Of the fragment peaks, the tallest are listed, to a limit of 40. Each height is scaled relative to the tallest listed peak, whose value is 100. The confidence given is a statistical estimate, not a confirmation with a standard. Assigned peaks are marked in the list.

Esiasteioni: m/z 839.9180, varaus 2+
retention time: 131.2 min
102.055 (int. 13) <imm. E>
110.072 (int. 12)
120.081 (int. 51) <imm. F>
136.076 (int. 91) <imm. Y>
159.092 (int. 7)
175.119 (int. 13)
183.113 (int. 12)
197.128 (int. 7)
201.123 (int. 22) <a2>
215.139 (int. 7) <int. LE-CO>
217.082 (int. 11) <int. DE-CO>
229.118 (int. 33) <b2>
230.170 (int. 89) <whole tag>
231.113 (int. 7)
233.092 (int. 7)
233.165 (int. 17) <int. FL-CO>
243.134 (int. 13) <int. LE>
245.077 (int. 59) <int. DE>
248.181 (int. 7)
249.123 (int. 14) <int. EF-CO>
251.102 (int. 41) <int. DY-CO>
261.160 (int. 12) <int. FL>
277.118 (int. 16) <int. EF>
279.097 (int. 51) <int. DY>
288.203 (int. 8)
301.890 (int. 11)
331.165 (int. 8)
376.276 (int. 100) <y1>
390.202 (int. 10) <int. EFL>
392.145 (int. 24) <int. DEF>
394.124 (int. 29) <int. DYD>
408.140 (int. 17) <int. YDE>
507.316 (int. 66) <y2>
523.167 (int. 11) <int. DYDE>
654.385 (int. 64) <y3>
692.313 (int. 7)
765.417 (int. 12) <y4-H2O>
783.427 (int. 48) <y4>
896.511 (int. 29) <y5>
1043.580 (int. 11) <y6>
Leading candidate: IDYDEFLEFMK(+229.16) 99%
Modified residues: a TMT 6/10/11-plex tag on K11
Molecular formula: C76[13C]4H116N13[15N]O23S
Monoisotopic mass: 1677.8163 Da
Protein match: Troponin C, slow skeletal and cardiac muscles (Tnnc1, P19123)
Position in protein: 148-158
Organism: Mus musculus
Order taken from the database: I1-D2, Y3-E5

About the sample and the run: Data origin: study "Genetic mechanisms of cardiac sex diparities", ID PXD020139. The sample was obtained from Mus musculus. The study examines sex differences in mouse heart proteomes across the genetically diverse Collaborative Cross founder strains, in four core genotypes mice separating hormonal from chromosomal effects, and in embryonic day 9.5 hearts. Adult hearts were quantified with TMT 10-plex sets mixing sexes and strains or genotypes; embryonic hearts were analysed label-free. Sample details: material: heart; mixed conditions: sexes and strains or genotypes in one TMT set; fraction: 3. The digest was prepared with trypsin. Fragment spectra were generated by HCD and measured on Q Exactive HF.